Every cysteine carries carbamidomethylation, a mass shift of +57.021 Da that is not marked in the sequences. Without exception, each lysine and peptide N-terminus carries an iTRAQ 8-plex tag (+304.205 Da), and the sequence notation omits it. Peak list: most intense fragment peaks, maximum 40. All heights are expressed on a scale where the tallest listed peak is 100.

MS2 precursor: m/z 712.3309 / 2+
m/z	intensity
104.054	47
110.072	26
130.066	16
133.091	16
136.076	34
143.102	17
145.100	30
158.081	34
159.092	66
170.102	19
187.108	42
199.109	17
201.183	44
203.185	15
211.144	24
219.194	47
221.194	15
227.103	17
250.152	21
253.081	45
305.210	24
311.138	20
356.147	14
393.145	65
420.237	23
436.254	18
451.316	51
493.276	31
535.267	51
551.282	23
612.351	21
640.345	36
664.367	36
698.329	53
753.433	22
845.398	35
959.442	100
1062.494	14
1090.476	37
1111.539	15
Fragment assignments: y2 +AP (187.11) | b1 +D (420.24) | b2 +D (535.27) | b3 +Y (698.33) | b4 +F (845.40) | b5 +N (959.44) | b6 +M (1090.48) | a6 (1062.49) | imm M (104.05) | imm Y (136.08)
Peptide: DDYFNMFAP, confident, 99%
Modified residues: only the fixed ones
Monoisotopic mass: 1422.6433 Da
Backbone bonds with an ion: 7 of 8
From protein: Putative leupaxin isoform X1 (C7M84_023725, A0A3R7QYB5)
Position in protein: 310-318
Neutral mass: 1422.647 Da
Specificity: one end was not made by the enzyme
Stretches of unproven order: A8-P9

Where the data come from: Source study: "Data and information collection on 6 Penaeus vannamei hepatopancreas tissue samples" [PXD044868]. The sample analysed here came from Penaeus vannamei. Proteins were digested with trypsin. Data acquired on Q Exactive HF.